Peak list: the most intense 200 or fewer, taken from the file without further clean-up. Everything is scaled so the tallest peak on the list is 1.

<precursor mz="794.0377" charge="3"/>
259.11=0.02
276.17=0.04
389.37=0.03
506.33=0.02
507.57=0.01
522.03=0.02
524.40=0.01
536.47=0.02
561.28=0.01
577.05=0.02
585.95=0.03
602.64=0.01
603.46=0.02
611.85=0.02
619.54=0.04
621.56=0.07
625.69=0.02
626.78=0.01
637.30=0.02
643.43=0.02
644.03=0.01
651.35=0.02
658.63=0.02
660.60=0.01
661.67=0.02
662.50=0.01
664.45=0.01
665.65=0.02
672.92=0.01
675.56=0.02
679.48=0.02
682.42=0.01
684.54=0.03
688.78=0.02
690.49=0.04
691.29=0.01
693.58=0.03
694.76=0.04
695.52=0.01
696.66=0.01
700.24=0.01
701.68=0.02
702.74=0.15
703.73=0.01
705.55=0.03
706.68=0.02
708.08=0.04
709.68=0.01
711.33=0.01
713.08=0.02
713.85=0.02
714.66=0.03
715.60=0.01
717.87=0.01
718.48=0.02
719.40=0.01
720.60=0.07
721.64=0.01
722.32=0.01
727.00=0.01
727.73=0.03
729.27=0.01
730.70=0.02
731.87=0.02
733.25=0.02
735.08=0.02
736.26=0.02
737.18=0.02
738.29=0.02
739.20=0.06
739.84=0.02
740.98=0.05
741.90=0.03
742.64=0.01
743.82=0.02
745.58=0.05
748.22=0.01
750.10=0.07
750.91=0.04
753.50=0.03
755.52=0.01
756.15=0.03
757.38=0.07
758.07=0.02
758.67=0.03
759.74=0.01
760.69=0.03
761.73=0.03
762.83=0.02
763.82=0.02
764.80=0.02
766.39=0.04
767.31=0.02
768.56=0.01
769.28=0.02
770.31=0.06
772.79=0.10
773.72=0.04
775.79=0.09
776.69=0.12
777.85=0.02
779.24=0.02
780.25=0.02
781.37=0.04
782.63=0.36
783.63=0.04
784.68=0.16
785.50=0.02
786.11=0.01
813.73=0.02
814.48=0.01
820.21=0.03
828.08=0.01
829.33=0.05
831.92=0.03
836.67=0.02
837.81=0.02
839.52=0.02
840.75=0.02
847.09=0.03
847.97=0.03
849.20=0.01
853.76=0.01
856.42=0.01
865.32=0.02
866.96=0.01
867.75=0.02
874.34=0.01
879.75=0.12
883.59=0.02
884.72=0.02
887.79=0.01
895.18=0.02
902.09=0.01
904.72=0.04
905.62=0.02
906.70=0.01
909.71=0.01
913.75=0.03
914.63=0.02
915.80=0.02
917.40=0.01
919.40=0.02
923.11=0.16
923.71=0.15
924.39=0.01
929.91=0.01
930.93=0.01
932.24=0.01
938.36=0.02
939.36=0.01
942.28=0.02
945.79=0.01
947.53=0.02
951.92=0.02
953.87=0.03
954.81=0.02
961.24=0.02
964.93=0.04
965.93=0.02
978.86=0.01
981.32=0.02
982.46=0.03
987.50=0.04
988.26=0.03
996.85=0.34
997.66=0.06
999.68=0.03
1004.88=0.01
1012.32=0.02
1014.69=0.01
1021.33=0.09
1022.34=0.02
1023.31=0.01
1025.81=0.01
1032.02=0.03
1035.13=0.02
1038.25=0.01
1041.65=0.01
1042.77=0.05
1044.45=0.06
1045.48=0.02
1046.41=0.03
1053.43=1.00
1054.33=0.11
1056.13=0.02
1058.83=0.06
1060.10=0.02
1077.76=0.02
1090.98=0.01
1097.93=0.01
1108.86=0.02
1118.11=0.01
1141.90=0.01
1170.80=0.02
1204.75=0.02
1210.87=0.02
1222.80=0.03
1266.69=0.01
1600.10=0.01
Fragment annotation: b2-NH3+ = 259.11 | b2+ = 276.17 | y4+ = 506.33 | y10++ = 585.95 | y11++ = 643.43 | y6+ = 690.49 | y6+ 13C = 691.29 | y18+++ = 702.74 | y15++ = 879.75 | y16++ = 923.11 | b8+ = 982.46 | y17++ = 996.85 | y18++ = 1053.43
Top hit: FQIM[Oxidation]STEEIDEHLTAISERD
Est. probability: 0.99
Mods: oxidation on M4 | Chemical formula: C100H158N26O39S | Precursor mass error: +0.5 ppm | Explained intensity: 28% | Bonds covered: 9 of 19 | Taxon: Selaginella moellendorffii | Precursor neutral mass: 2379.091 Da

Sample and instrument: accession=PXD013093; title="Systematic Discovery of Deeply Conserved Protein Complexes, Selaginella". This one is from Selaginella moellendorffii. Sample conditions: run type: fraction series; material: green tissue; extract: native protein extract, size exclusion chromatography; fraction: SEC fraction 12. The protease used was trypsin. What were the spectra measured on? Orbitrap Fusion Lumos. Fragments were measured at unit resolution, so match them within 0.5 m/z.